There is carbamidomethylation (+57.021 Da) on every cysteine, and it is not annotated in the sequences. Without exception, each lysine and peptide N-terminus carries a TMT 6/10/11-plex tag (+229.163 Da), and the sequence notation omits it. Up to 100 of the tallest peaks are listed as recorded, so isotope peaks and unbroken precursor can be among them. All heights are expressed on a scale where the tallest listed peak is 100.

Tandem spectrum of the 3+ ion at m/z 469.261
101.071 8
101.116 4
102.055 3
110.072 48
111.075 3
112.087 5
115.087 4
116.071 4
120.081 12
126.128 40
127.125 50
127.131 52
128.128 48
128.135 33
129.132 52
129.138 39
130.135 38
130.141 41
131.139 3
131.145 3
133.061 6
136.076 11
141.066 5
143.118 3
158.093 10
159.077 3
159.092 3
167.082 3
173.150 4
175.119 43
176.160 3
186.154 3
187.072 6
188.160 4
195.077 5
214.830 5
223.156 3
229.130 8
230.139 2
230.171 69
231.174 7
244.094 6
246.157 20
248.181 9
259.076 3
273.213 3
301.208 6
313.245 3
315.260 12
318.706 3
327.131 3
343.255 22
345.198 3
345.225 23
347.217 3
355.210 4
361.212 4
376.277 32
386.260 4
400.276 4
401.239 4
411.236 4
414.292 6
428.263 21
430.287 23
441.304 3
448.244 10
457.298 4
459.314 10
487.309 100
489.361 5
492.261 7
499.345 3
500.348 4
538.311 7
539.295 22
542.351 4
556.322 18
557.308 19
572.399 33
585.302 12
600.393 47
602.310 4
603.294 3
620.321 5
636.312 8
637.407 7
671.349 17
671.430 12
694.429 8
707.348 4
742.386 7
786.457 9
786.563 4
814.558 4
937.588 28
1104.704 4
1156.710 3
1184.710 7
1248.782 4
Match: LSGLADQM[+15.9949]VAR
Certainty: 99%
Formula: C56[13C]4H105N16[15N]O19S
Theoretical neutral mass: 1404.7598 Da
Explained intensity: 69%
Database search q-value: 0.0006
Species: Homo sapiens
Order taken from the database: none
Ion assignments:
175.119 → y1
246.157 → y2
345.225 → y3
492.261 → y4
620.321 → y5
343.255 → b1
430.287 → b2
487.309 → b3
600.393 → b4
671.430 → b5
786.457 → b6
158.093 → y1-NH3
229.130 → y2-NH3
428.263 → y4-CH4SO
556.322 → y5-CH4SO
603.294 → y5-NH3
671.349 → y6-CH4SO
742.386 → y7-CH4SO
315.260 → a1
459.314 → a3
572.399 → a4
101.071 → immonium Q
112.087 → immonium R-NH3
230.171 → intact tag
126.128 → reporter ion
127.125 → reporter ion
127.131 → reporter ion
128.128 → reporter ion
128.135 → reporter ion
129.132 → reporter ion
129.138 → reporter ion
130.135 → reporter ion
130.141 → reporter ion
131.139 → reporter ion
131.145 → reporter ion
231.174 → intact tag M+1

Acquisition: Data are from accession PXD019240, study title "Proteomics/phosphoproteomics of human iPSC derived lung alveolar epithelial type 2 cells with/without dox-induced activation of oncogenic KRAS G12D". The sample is from Homo sapiens. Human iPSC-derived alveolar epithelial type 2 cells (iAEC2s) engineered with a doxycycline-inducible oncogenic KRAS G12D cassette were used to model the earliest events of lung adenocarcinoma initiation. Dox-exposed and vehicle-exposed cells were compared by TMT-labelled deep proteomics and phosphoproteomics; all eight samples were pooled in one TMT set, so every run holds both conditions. The protein sample was treated with trypsin for digestion. Acquired on Q Exactive HF-X. The software merged each recognised isotope cluster into one peak at charge 1.